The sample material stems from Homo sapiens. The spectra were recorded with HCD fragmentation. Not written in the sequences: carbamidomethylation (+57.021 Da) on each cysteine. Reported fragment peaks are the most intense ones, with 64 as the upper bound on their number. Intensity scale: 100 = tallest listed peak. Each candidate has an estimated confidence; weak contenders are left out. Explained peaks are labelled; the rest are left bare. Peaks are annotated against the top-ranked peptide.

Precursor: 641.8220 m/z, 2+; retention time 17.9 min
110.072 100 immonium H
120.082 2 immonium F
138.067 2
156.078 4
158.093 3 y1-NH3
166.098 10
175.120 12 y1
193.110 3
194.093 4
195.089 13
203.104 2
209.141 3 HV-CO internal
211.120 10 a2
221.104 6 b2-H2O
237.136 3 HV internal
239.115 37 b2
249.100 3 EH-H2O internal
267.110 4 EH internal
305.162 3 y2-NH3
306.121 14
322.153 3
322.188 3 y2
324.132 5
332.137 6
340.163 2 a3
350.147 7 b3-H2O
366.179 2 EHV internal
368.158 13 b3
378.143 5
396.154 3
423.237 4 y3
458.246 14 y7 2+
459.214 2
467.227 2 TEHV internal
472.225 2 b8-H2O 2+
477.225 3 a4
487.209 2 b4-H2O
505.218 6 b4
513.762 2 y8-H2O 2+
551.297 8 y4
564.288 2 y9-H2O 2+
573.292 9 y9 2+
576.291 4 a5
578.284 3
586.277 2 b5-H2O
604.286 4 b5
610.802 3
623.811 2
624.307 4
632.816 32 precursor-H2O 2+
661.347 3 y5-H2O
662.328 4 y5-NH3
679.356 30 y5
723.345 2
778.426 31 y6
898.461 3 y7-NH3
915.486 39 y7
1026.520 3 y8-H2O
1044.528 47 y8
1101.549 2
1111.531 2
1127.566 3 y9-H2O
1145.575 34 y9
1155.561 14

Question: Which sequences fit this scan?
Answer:
* HTEHVQQTFR 99%